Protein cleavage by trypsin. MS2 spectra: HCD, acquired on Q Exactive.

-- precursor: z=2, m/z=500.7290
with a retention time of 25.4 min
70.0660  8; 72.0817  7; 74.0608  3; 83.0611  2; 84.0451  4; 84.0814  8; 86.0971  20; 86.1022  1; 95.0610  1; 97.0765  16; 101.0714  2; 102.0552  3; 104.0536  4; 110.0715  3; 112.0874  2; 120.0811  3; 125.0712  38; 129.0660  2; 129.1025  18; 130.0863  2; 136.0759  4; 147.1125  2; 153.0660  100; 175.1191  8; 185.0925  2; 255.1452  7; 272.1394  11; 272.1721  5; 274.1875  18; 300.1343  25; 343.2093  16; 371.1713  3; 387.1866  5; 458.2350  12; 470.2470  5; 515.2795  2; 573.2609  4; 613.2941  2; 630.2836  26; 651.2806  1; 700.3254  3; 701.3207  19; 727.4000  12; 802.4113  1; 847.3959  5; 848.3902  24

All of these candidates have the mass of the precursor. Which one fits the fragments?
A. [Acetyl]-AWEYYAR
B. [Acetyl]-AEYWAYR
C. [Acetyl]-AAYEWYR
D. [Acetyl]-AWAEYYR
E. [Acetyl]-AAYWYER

Option D: [Acetyl]-AWAEYYR.

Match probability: 0.85
Peak labels: y1 = 175.1191 | y4 = 630.2836 | y5 = 701.3207 | b2 = 300.1343 | b3 = 371.1713 | a2 = 272.1394 | E-18 immonium = 84.0451 | E immonium = 102.0552 | R-17 immonium = 112.0874 | Y immonium = 136.0759